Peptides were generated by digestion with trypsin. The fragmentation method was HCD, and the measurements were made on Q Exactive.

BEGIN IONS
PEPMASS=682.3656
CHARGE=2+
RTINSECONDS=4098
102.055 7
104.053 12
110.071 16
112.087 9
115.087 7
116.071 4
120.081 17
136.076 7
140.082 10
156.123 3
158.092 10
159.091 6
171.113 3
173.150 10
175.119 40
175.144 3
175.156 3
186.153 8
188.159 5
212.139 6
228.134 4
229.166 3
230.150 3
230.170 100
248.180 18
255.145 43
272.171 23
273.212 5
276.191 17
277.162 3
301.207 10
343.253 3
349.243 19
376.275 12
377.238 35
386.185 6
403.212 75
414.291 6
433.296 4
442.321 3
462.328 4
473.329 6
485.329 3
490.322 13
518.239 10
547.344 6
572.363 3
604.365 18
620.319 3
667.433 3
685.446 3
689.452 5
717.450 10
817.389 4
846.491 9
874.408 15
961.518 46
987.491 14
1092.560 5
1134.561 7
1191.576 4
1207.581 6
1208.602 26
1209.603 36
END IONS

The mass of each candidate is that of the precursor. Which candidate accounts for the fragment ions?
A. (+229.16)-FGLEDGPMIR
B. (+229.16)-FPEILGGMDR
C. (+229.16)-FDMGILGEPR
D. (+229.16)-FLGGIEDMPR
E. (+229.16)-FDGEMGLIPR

Result: D, (+229.16)-FLGGIEDMPR. The counts of b and y ions that match are 5 for A, 3 for B, 5 for C, 15 for D and 5 for E.

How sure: very high, 99%
Annotated peaks:
102.055 immonium E
104.053 immonium M
112.087 immonium R-NH3
120.081 immonium F
158.092 y1-NH3
171.113 int LG
175.119 y1
228.134 int LGG
230.170 intact tag
255.145 y2-NH3
272.171 y2
349.243 a1
377.238 b1
386.185 y3-NH3
403.212 y3
462.328 a2
490.322 b2
518.239 y4
547.344 b3
604.365 b4
689.452 a5
717.450 b5
817.389 y7
846.491 b6
874.408 y8
961.518 b7
987.491 y9
1092.560 b8